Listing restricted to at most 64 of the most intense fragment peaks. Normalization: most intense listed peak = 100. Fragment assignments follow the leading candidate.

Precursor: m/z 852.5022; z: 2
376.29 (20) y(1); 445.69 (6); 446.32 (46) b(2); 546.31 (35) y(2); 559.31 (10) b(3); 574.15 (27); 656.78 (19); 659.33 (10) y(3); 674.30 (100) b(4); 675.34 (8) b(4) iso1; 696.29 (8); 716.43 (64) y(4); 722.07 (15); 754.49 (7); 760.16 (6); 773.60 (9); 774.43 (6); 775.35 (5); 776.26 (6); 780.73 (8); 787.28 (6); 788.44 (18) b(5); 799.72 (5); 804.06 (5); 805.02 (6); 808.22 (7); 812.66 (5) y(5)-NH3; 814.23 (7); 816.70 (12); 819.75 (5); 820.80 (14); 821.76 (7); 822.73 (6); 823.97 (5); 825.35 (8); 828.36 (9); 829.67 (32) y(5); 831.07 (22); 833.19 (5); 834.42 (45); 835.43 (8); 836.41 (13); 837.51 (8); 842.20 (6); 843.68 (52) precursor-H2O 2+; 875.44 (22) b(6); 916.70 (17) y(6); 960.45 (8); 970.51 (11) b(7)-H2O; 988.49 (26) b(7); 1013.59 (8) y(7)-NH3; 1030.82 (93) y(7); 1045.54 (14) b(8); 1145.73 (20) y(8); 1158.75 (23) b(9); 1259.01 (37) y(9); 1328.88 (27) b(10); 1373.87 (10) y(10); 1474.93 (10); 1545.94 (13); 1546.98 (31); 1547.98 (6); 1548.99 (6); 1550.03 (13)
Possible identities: {"[+229.1629]-TDLDNSIGIK[+42.0106]K[+229.1629]": "99%"}
Modifications: a TMT 6/10/11-plex tag on the N-terminus, acetylation on K10 and a TMT 6/10/11-plex tag on K11 | Elemental formula: C69[13C]8H132N16[15N]2O24 | Precursor error: +1.6 ppm | Backbone bonds with an ion: 10 of 10 | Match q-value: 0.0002 | Neutral mass: 1702.990 Da

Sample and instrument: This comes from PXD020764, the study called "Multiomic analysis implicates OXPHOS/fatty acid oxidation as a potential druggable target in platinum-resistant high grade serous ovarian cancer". The sample derives from Homo sapiens. The digestion used trypsin. Instrument: Orbitrap Fusion, CID. The fragment scans are low resolution (about ±0.5 m/z).